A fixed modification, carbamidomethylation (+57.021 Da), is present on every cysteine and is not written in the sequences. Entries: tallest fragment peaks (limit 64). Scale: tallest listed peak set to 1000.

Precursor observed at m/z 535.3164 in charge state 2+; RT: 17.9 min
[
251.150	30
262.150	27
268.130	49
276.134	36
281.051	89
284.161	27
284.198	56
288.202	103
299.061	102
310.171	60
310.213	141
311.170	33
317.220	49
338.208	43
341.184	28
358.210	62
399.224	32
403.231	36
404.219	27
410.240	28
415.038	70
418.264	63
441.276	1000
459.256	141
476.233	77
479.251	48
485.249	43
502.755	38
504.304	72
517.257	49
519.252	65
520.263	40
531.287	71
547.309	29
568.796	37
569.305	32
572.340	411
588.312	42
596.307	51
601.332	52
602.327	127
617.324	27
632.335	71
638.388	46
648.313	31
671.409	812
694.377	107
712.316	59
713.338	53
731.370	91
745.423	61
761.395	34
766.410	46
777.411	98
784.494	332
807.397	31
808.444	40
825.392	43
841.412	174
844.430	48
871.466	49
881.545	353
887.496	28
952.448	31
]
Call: TSPLVLTNPK
Certainty: secure
Close rivals: none in contention
PTMs: none
Molecular formula: C48H84N12O15
Calculated mass: 1068.6179 Da
Precursor error: +0.3 ppm
Intensity explained: 54%
Backbone bonds with an ion: 6 of 9
Source protein: RidA family protein (HNV28_02610, A0A7Y4IDU3)
Position in protein: 10-19
Organism: Myxococcus xanthus
Precursor neutral mass: 1068.618 Da
Stretches of unproven order: T1-S2, N8-K10
Matched peaks:
268.130,b3-H2O
310.213,int(PLV)
341.184,y3-NH3
358.210,y3
399.224,b4
441.276,y8^2+
459.256,y4
572.340,y5
638.388,int(PLVLTN)
671.409,y6
784.494,y7
881.545,y8
Apparently also in the isolation window: VQM(+15.99)FETGIK, 2+, precursor 534.77. Ions: y3 317.220, y4 418.264, y5 547.309, y6 694.377, y7 841.412

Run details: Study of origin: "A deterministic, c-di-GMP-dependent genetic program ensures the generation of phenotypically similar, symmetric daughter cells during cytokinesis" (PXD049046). The sample under study is from Myxococcus xanthus. Sample conditions: material: cells; treatment: biotin 100 µM and cephalexin 35 µg/ml; time: 4 h; medium: 1% CTT liquid medium; extract: streptavidin enrichment of biotinylated proteins, on-bead tryptic digest. The digestion used trypsin. The measurements used Orbitrap Exploris 480 as the mass spectrometer and HCD for fragmentation.